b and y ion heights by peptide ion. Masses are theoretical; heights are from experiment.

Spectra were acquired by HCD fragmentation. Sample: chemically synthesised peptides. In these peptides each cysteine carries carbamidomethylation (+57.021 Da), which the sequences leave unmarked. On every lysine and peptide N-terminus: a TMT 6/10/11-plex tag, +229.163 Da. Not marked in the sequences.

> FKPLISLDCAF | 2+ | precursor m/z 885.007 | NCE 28
{166.086, 1}[y1] {237.123, 2}[y2] {377.239, 3}[b1] {397.154, 7}[y3] {512.181, 2}[y4] {529.362, 27}[b5++]
{572.878, 18}[b6++] {625.265, 2}[y5] {629.420, 18}[b7++] {686.934, 81}[b8++] {712.297, 4}[y6] {734.497, 17}[b2]
{766.949, 82}[b9++] {802.468, 100}[b10++] {944.633, 4}[b4] {1035.518, 6}[y9] {1057.717, 12}[b5] {1144.749, 5}[b6]
{1257.833, 4}[b7] {1372.860, 9}[b8] {1392.776, 1}[y10]

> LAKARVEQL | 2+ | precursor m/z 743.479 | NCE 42
{132.102, 4}[y1] {260.160, 6}[y2] {343.254, 100}[b1] {414.291, 52}[b2] {421.797, 14}[b4++] {499.847, 46}[b5++]
{536.837, 3}[y7++] {549.382, 8}[b6++] {572.356, 7}[y8++] {613.903, 67}[b7++] {644.373, 13}[y5] {677.932, 17}[b8++]
{715.410, 21}[y6] {771.549, 10}[b3] {842.586, 11}[b4] {1072.668, 19}[y7] {1143.705, 45}[y8]

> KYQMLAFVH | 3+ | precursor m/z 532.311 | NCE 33
{156.077, 90}[y1] {255.145, 7}[y2] {294.218, 2}[b1++] {375.749, 1}[b2++] {402.214, 1}[y3] {439.779, 7}[b3++]
{505.299, 20}[b4++] {561.841, 39}[b5++] {597.359, 100}[b6++] {670.894, 57}[b7++] {720.428, 14}[b8++] {1193.712, 2}[b6]

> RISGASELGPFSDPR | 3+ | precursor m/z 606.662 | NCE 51
{175.119, 76}[y1] {193.639, 3}[b1++] {272.172, 100}[y2] {322.208, 2}[b4++] {357.727, 2}[b5++] {386.271, 7}[b1]
{401.243, 3}[b6++] {465.764, 8}[b7++] {522.306, 1}[b8++] {550.817, 2}[b9++] {643.409, 3}[b4] {714.446, 2}[b5]
{801.478, 3}[b6] {930.521, 6}[b7] {1100.626, 1}[b9]

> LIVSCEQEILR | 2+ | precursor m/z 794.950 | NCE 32
{175.119, 52}[y1] {288.203, 11}[y2] {343.254, 100}[b1] {401.287, 24}[y3] {456.338, 74}[b2] {555.407, 56}[b3]
{642.439, 19}[b4] {658.388, 30}[y5] {787.431, 11}[y6] {802.469, 16}[b5] {931.512, 31}[b6] {947.461, 17}[y7]
{1034.494, 68}[y8] {1059.571, 15}[b7] {1133.562, 79}[y9] {1188.613, 45}[b8] {1246.646, 98}[y10] {1301.697, 26}[b9]
{1414.781, 16}[b10]

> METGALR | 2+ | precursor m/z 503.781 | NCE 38
{175.119, 100}[y1] {288.203, 6}[y2] {359.240, 5}[y3] {361.211, 12}[b1] {416.262, 5}[y4] {490.253, 21}[b2]
{517.309, 26}[y5] {591.301, 5}[b3] {646.352, 18}[y6] {648.322, 38}[b4] {719.360, 86}[b5] {832.444, 28}[b6]

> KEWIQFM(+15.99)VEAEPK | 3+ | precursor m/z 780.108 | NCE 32
{237.168, 4}[y2++] {358.739, 12}[b2++] {376.276, 12}[y1] {451.779, 21}[b3++] {473.328, 100}[y2] {508.321, 20}[b4++]
{572.350, 68}[b5++] {587.428, 5}[b1] {602.371, 17}[y3] {645.884, 53}[b6++] {673.408, 35}[y4] {716.471, 5}[b2]
{719.402, 42}[b7++] {768.936, 19}[b8++] {802.451, 35}[y5] {833.457, 18}[b9++] {868.976, 10}[b10++] {901.519, 34}[y6]
{902.550, 14}[b3] {933.497, 12}[b11++] {1015.634, 12}[b4] {1048.555, 4}[y7] {1143.693, 13}[b5] {1195.623, 4}[y8]
{1290.761, 4}[b6] {1323.682, 2}[y9]